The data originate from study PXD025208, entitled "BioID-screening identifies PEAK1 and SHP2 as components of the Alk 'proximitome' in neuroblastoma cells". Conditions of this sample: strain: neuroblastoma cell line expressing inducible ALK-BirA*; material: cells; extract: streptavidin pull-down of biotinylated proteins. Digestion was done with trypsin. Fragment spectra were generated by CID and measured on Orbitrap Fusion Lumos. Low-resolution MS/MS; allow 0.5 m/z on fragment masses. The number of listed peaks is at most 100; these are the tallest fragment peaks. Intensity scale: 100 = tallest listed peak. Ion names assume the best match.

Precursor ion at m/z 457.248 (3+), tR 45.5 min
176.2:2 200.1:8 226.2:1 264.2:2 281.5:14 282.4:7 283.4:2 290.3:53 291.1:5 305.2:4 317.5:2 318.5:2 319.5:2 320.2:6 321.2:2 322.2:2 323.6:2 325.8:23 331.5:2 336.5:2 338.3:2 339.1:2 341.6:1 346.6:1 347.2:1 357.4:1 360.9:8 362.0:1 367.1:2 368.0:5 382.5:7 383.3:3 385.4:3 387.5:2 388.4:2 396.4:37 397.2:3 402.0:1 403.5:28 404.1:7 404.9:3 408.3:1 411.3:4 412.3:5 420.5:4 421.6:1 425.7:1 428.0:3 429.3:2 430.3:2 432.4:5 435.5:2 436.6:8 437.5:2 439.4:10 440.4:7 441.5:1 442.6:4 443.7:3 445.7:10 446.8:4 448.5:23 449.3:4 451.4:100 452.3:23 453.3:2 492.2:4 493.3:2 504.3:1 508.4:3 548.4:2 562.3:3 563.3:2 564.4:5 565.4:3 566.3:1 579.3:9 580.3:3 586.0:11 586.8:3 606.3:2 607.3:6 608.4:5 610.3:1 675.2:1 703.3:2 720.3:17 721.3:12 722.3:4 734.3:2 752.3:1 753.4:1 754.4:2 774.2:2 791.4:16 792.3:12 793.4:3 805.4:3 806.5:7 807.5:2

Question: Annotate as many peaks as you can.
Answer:
579.3  y2 +QK(+304.21)
290.3  y2²⁺
325.8  y3²⁺ +A
586.0  y7²⁺
200.1  b2 +AQ
492.2  b4 +YE
607.3  b5 +D
720.3  b6 +I
791.4  b7 +A
396.4  b7²⁺
493.3  b4 M+1
580.3  y2 M+1

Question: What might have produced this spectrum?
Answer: AQYEDIAQK(+304.21) (99%)

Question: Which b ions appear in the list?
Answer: b2, b4, b5, b6 and b7.

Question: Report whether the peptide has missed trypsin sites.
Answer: None were missed.

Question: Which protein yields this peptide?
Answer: Keratin, type II cytoskeletal 1 (KRT1, P04264), residues 356 to 364.